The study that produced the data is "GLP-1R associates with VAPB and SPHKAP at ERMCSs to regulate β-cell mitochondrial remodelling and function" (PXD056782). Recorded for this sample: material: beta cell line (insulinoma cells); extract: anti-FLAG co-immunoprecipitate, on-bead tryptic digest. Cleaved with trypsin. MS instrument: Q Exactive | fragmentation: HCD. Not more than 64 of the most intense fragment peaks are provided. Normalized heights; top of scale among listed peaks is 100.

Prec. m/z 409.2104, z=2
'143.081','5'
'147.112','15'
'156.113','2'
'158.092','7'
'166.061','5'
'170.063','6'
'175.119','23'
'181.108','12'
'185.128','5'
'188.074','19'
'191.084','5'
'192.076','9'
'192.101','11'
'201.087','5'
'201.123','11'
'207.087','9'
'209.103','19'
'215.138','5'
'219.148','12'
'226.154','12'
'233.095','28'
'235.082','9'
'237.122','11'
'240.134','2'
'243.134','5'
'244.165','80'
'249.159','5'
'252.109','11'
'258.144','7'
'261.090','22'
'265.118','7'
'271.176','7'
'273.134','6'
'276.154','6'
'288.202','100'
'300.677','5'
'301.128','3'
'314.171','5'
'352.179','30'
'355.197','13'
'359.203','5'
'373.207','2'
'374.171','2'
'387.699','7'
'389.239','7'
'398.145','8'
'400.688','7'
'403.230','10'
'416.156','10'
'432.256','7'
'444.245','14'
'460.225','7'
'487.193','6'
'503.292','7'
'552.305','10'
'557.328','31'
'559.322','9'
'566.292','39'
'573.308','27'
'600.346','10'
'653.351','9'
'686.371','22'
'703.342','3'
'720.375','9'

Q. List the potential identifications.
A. MEIAEPK (0.99)

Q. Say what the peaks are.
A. 147.11 -> y1 +K | 244.17 -> y2 +P | 373.21 -> y3 +E | 444.25 -> y4 +A | 557.33 -> y5 +I | 686.37 -> y6 +E | 261.09 -> b2 +ME | 374.17 -> b3 +I | 226.15 -> y2-H2O | 355.20 -> y3-H2O | 233.10 -> a2 | 314.17 -> int. EIA